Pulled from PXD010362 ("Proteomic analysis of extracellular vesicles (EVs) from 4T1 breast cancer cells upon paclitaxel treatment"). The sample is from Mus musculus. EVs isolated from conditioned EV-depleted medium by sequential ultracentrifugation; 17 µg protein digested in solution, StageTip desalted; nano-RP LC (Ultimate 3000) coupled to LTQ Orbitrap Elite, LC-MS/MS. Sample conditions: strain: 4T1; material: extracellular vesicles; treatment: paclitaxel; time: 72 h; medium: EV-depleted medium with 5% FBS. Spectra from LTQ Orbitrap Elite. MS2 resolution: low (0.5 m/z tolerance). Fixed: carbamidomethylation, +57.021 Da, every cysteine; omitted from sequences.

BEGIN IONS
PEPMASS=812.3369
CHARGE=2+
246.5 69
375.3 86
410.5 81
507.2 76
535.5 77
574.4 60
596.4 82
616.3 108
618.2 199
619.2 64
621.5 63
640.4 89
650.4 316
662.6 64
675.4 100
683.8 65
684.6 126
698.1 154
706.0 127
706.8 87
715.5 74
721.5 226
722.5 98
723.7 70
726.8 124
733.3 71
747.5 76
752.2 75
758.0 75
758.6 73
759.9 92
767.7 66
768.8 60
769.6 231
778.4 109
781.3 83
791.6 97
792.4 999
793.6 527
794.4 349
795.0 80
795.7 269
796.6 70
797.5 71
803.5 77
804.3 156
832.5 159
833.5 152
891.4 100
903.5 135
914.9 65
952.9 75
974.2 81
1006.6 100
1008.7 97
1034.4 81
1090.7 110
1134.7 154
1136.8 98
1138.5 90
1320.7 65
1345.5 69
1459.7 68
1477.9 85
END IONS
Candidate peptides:
1. VDDCQDVAADCEVK [firm, 99%]
Modified residues: only the fixed ones
Molecular formula: C63H102N18O28S2
Precursor mass error: +2.5 ppm
Intensity explained: 45%
Source protein: Thioredoxin (Txn, P10639)
Residues: 59-72
Species: Mus musculus
Order taken from the database: V1-C4
Fragment ions:
246.5,y2
375.3,y3
535.5,y4
618.2,b5
619.2,b5 iso1
650.4,y5
715.5,b6-H2O
721.5,y6
722.5,y6 iso1
733.3,b6
792.4,y7
793.6,y7 iso1
803.5,p-H2O 2+
832.5,b7
891.4,y8
903.5,b8
1006.6,y9
1134.7,y10
1459.7,b13-H2O
1477.9,b13